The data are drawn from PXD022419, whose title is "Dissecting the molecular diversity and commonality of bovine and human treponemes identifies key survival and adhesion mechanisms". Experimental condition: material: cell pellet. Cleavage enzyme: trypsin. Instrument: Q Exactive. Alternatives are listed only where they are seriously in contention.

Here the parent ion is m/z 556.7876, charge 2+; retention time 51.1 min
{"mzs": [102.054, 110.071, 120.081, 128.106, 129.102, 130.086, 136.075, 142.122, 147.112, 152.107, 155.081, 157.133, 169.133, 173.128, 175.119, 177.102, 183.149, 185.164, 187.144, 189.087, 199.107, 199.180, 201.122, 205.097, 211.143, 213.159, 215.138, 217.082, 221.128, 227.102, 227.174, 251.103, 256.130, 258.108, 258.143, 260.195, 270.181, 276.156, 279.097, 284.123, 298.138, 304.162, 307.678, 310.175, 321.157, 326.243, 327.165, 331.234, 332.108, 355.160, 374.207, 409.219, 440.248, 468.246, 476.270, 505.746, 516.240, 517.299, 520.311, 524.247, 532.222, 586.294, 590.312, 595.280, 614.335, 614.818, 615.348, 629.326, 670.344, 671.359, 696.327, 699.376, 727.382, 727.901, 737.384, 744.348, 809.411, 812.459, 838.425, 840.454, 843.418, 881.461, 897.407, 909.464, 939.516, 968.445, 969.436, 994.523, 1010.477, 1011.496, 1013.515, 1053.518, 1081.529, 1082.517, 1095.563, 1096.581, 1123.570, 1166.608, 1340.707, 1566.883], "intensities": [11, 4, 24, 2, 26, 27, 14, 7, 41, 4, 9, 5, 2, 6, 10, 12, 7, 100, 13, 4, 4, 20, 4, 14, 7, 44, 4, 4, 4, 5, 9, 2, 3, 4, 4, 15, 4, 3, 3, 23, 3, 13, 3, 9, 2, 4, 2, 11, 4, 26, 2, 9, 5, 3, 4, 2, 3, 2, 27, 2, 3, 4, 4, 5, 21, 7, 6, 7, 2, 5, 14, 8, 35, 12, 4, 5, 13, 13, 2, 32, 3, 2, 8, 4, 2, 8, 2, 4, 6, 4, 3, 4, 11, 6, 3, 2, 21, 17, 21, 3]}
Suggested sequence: GFVITADAYR - 0.90
Modifications: none
Molecular formula: C51H77N13O15
Precursor error: -5.0 ppm
Intensity explained: 13%
Protein match: Phosphoenolpyruvate synthase (HMPREF9195_01206, A0AA87NR05)
Observed mass: 1111.561 Da
Order not shown by the fragments: G1-F2, A8-Y9
Peaks accounted for: {"120.08": "F immonium", "205.10": "b2+", "136.08": "Y immonium", "696.33": "y6+", "809.41": "y7+", "304.16": "b3+", "177.10": "a2+", "175.12": "y1+", "409.22": "y3+", "595.28": "y5+", "524.25": "y4+", "321.16": "y2-NH3+"}
Probable second peptide in the scan: VIIIGDRDGIPGEAIK/3 at m/z 555.99, with y1+ 147.11, b2+ 213.16, y2+ 260.20, b3+ 326.24, y3+ 331.23, y5+ 517.30, b9+ 939.52, y13+ 1340.71, y15+ 1566.88